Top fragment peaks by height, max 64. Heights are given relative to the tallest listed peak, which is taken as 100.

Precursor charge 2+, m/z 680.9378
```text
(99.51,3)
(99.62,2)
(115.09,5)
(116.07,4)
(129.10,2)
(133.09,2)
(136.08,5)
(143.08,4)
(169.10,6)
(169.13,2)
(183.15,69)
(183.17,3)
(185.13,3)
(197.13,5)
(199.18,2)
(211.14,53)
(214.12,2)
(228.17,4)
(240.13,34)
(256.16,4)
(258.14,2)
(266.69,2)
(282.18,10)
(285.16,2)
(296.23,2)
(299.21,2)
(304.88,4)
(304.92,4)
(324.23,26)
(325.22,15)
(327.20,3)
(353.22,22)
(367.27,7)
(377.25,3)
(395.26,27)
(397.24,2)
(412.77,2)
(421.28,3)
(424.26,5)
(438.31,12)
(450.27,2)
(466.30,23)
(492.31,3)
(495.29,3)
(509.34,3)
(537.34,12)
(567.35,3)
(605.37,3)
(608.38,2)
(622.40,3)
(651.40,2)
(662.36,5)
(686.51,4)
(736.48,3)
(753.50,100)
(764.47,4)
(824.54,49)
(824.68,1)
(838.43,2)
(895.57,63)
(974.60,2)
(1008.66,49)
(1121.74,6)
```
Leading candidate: AAPILAAPAARLLL (90%)
Modified residues: none
Elemental formula: C64H113N17O15
Theoretical neutral mass: 1359.8602 Da
Error: +0.6 ppm
Cleavages seen: 6 of 13
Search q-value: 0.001
Source protein: Uncharacterized protein (HERILL_LOCUS5691, A0A7R8ULH2)
Residues: 95-108
Neutral mass: 1359.861 Da
Ions assigned:
```text
(99.51,3) <?>
(99.62,2) <?>
(115.09,5) <a2>
(116.07,4) <?>
(129.10,2) <?>
(133.09,2) <?>
(136.08,5) <?>
(143.08,4) <b2>
(169.10,6) <int(AP)>
(169.13,2) <?>
(183.15,69) <int(PI-CO)>
(183.17,3) <?>
(185.13,3) <int(LA)>
(197.13,5) <?>
(199.18,2) <?>
(211.14,53) <int(PI)>
(214.12,2) <?>
(228.17,4) <?>
(240.13,34) <b3>
(256.16,4) <int(LAA)>
(258.14,2) <?>
(266.69,2) <?>
(282.18,10) <int(API)>
(285.16,2) <?>
(296.23,2) <?>
(299.21,2) <?>
(304.88,4) <?>
(304.92,4) <?>
(324.23,26) <int(PIL)>
(325.22,15) <a4>
(327.20,3) <?>
(353.22,22) <b4>
(367.27,7) <?>
(377.25,3) <y7++>
(395.26,27) <int(APIL)>
(397.24,2) <?>
(412.77,2) <y8++>
(421.28,3) <?>
(424.26,5) <?>
(438.31,12) <a5>
(450.27,2) <?>
(466.30,23) <b5>
(492.31,3) <?>
(495.29,3) <?>
(509.34,3) <a6>
(537.34,12) <b6>
(567.35,3) <?>
(605.37,3) <?>
(608.38,2) <b7>
(622.40,3) <int(PAARLL)>
(651.40,2) <?>
(662.36,5) <?>
(686.51,4) <?>
(736.48,3) <y7-NH3>
(753.50,100) <y7>
(764.47,4) <?>
(824.54,49) <y8>
(824.68,1) <?>
(838.43,2) <?>
(895.57,63) <y9>
(974.60,2) <?>
(1008.66,49) <y10>
(1121.74,6) <y11>
```

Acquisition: The sample comes from Hermetia illucens. Sample conditions: material: whole larvae; time: fifth-instar larvae, 24 h after challenge; treatment: untreated control; extract: 8 M urea lysate, ultrafiltration filtrate (peptides). The workflow contained no protease digestion step. The peptide ions were fragmented by HCD; the mass spectrometer was Q Exactive HF-X.